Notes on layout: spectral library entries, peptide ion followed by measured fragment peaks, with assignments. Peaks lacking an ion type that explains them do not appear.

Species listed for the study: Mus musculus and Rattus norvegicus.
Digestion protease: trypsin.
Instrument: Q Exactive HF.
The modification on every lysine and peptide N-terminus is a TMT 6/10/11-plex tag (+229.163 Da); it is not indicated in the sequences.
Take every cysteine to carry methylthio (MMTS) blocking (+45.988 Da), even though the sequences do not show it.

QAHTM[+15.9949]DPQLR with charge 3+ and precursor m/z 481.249
	110.071;79 <imm H>
	112.086;4 <imm R-NH3>
	158.091;9 <y1-NH3>
	175.118;20 <y1>
	181.107;2 <internal AH-CO>
	198.122;6 <internal PQ-CO>
	209.102;4 <internal AH>
	226.117;17 <internal PQ>
	230.169;41 <tag ion>
	283.664;18 <b3^2>
	288.201;7 <y2>
	325.183;10 <b4-H2O^2>
	330.231;23 <a1>
	334.188;13 <b4^2>
	339.200;6 <internal PQL>
	358.226;57 <b1>
	399.231;2 <y3-NH3>
	401.268;16 <a2>
	407.704;4 <b5^2>
	416.258;4 <y3>
	429.263;47 <b2>
	456.212;4 <b6-H2O^2>
	459.916;16 <parent-CH4SO^3>
	465.218;11 <b6^2>
	475.246;13 <parent-H2O^3>
	496.283;9 <y4-NH3>
	513.311;100 <y4>
	538.327;8 <a3>
	566.322;17 <b3>
	611.309;2 <y5-NH3>
	628.337;10 <y5>
	711.373;6 <y6-CH4SO>
	775.371;4 <y6>
	812.421;7 <y7-CH4SO>
	876.422;3 <y7>
Estimated confidence: 99%

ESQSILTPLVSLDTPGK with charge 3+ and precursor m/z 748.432
	173.127;12 <internal SI-CO>
	183.148;37 <internal PL-CO>
	187.107;3 <internal VS>
	201.122;4 <internal SI>
	211.143;31 <internal PL>
	215.137;4 <internal LT>
	217.080;6 <internal DT>
	230.169;29 <tag ion>
	265.677;8 <y3^2>
	310.210;9 <internal PLV>
	312.189;7 <internal LTP>
	331.216;7 <a1>
	359.210;15 <b1>
	364.708;3 <y5-H2O^2>
	376.273;19 <y1>
	397.242;6 <internal PLVS>
	417.195;3 <internal SLDT>
	433.294;22 <y2>
	446.242;16 <b2>
	530.347;100 <y3>
	546.305;9 <a3>
	556.290;4 <b3-H2O>
	574.300;27 <b3>
	625.350;5 <internal PLVSLD>
	631.393;31 <y4>
	633.337;17 <a4>
	643.320;22 <b4-H2O>
	661.331;56 <b4>
	728.409;13 <y5-H2O>
	746.420;49 <y5>
	756.404;9 <b5-H2O>
	774.414;42 <b5>
	841.494;3 <y6-H2O>
	859.503;11 <y6>
	887.498;30 <b6>
	928.524;6 <y7-H2O>
	946.535;18 <y7>
	960.551;3 <a7>
	970.535;16 <b7-H2O>
	988.545;65 <b7>
	1045.602;3 <y8>
	1198.679;8 <b9>
	1255.741;4 <y10>
	1297.750;3 <b10>
	1366.762;3 <b11-H2O>
Estimated confidence: 99%